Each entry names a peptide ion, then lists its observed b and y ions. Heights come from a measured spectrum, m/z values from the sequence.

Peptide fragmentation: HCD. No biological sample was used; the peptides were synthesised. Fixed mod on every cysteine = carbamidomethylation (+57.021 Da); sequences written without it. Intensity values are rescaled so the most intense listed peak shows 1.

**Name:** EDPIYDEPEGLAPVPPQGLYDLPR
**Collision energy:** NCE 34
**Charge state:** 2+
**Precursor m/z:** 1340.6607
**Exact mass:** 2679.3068
175.119 0.17 y1
245.077 0.11 b2
272.172 0.20 y2
342.130 0.10 b3
385.256 0.45 y3
455.214 0.08 b4
618.277 0.16 b5
663.346 0.07 y5
733.304 0.05 b6
833.452 0.09 y7
862.346 0.09 b7
1058.563 0.08 y9
1155.616 1.00 y10
1351.737 0.56 y12
1422.774 0.28 y13
1592.880 0.08 y15
1818.975 0.09 y17
$$$$

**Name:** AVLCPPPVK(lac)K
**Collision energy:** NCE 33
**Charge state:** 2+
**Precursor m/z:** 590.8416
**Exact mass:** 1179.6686
147.113 0.04 y1
171.113 0.26 b2
284.197 0.16 b3
320.705 0.06 y5 2+
347.229 0.07 y2
369.231 0.17 y6 2+
446.297 0.01 y3
543.350 0.13 y4
640.403 0.37 y5
737.456 1.00 y6
$$$$

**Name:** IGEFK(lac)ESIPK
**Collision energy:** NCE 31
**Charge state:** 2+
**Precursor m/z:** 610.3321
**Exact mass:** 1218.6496
147.113 0.27 y1
171.113 0.27 b2
244.166 1.00 y2
287.166 0.01 y5 2+
300.155 0.24 b3
357.250 0.03 y3
387.224 0.01 y6 2+
444.282 0.12 y4
447.224 0.04 b4
460.758 0.04 y7 2+
573.324 0.11 y5
647.340 0.05 b5
773.440 0.20 y6
776.383 0.05 b6
863.415 0.05 b7
920.509 0.18 y7
976.499 0.01 b8
1049.551 0.11 y8
1106.573 0.38 y9
$$$$

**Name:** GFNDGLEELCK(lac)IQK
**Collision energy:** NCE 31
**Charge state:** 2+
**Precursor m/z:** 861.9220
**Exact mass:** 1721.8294
147.113 1.00 y1
205.097 0.65 b2
275.171 0.16 y2
388.255 0.22 y3
434.167 0.18 b4
491.188 0.07 b5
588.372 0.29 y4
604.273 0.10 b6
724.840 0.08 b12 2+
748.402 0.02 y5
759.877 0.13 y12 2+
975.442 0.09 b9
990.529 0.22 y7
1289.677 0.04 y10
1448.673 0.02 b12
$$$$

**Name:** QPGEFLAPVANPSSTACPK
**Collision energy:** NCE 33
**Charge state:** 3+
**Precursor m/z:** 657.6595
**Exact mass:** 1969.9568
147.113 1.00 y1
226.119 0.33 b2
244.166 0.68 y2
283.140 0.25 b3
412.183 0.40 b4
559.251 0.29 b5
$$$$